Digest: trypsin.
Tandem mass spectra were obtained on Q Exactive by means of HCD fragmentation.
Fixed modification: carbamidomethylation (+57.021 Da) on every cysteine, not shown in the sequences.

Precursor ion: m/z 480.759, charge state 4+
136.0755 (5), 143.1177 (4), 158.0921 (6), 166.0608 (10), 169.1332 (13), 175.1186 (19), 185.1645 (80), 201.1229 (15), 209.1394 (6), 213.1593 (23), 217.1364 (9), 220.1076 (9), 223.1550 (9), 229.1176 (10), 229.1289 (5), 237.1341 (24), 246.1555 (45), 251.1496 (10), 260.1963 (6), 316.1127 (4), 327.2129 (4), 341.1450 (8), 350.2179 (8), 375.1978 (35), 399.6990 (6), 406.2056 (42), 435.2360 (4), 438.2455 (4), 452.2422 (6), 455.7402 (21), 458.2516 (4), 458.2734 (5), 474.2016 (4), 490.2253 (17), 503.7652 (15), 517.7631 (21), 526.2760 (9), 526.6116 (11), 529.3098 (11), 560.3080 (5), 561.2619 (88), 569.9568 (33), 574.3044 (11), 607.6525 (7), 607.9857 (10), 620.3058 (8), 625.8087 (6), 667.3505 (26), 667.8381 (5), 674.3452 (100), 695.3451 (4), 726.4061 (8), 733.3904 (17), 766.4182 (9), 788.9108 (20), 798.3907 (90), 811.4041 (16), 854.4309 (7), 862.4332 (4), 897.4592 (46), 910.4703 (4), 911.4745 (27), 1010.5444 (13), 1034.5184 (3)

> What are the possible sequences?
VLMGIRPQDVHLADEAR, probability 99%

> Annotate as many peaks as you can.
y1-NH3 (158.0921) | y1 (175.1186) | a2 (185.1645) | internal VH-CO (209.1394) | b2 (213.1593) | internal HL-CO (223.1550) | y2-NH3 (229.1289) | internal VH (237.1341) | y2 (246.1555) | internal HL (251.1496) | internal ADE (316.1127) | internal GIR (327.2129) | internal PQD (341.1450) | internal VHL (350.2179) | y3 (375.1978) | y7++ (406.2056) | y8++ (455.7402) | internal MGIR (458.2516) | y4 (490.2253) | y14+++ (526.2760) | y14+++ isotope (526.6116) | y5 (561.2619) | y15+++ (569.9568) | y16+++ (607.6525) | y16+++ isotope (607.9857) | y11++ (625.8087) | y6 (674.3452) | y12-NH3++ (695.3451) | y14++ (788.9108) | y7 (811.4041) | y15++ (854.4309) | y8 (910.4703) | b9 (1010.5444)